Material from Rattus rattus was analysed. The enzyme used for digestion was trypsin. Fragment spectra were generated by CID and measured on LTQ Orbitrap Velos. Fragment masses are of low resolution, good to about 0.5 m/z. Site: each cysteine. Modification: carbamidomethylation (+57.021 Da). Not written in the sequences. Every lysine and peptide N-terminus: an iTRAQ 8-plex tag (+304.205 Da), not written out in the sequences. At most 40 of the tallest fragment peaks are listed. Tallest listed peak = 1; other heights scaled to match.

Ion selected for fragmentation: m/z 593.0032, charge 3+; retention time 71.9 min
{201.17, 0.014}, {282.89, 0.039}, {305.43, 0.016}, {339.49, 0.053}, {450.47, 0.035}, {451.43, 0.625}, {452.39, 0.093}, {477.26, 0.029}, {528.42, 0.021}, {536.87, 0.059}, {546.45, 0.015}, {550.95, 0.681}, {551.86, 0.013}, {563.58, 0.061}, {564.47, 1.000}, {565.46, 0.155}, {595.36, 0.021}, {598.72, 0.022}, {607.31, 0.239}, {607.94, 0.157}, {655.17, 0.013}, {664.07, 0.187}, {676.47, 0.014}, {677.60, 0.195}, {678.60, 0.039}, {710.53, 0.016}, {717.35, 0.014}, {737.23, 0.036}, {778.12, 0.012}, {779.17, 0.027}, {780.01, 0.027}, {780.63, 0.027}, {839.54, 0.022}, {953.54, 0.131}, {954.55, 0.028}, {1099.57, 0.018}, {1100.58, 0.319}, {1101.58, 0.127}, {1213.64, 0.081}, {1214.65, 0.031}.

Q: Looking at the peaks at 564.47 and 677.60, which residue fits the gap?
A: The match is leucine or isoleucine (L/I): gap 113.13, residue mass 113.08.

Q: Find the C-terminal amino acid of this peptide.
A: K = lysine.

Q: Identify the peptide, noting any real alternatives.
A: EEDFQFILK [confident, 99%]

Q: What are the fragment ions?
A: 451.43 y1 +K | 564.47 y2 +L | 282.89 y2^2+ | 677.60 y3 +I | 339.49 y3^2+ | 953.54 b5 | 1100.58 b6 +F | 1213.64 b7 +I | 607.31 b7^2+ | 664.07 b8^2+ +L | 452.39 y1 iso1 | 565.46 y2 iso1 | 678.60 y3 iso1 | 954.55 b5 iso1 | 1101.58 b6 iso1

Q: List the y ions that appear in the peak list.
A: y1, y2 and y3.

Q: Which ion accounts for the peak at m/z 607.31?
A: mz=607.31; ion=b7^2+; description=the first 7 residues (EEDFQFI), charge 2+

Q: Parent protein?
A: HID1 domain containing (Hid1, D4A0C3, Rattus norvegicus), residues 335 to 343 (shared; other genes: 1).

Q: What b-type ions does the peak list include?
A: b5, b6, b7 and b8.